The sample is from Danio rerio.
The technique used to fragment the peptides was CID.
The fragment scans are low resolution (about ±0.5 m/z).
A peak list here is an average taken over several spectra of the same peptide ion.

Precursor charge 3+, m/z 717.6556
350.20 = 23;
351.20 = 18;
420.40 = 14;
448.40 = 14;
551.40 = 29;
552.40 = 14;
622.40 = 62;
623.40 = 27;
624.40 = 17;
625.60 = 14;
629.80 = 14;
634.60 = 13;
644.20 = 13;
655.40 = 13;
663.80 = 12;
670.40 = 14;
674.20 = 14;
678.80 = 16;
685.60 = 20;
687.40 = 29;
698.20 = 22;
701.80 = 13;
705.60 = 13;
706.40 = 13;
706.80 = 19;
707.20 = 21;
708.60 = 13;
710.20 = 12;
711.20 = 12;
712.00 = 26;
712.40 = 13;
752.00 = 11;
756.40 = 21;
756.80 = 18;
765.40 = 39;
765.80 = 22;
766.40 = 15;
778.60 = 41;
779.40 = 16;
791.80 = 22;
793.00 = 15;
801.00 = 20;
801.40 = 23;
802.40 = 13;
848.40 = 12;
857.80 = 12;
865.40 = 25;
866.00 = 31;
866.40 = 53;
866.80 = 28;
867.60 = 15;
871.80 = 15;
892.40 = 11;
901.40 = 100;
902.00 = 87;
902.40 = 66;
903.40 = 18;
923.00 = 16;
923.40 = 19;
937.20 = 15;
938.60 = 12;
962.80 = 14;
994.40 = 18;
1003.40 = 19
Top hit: YWAGSEDKEGYSGVAMLC(cam)K
ID confidence: 0.99
Other possibilities: none found
Elemental formula: C94H139N23O31S2
Calculated mass: 2149.9449 Da
Backbone bonds with an ion: 8 of 18
Stretches of unproven order: Y1-W2, G4-Y11, G13-V14, C18-K19
Assignments: y3 at 420.40 | y4 at 551.40 | y5 at 622.40 | y7 at 778.60 | y8 at 865.40 | y16 2+ at 866.00 | y17 2+ at 901.40 | b2 at 350.20 | b12 2+ at 687.40 | b14 2+ at 765.40 | b15 2+ at 801.00 | b17 2+ at 923.00 | parent-H2O 3+ at 712.00 | y5 M+1 at 623.40 | y7 M+1 at 779.40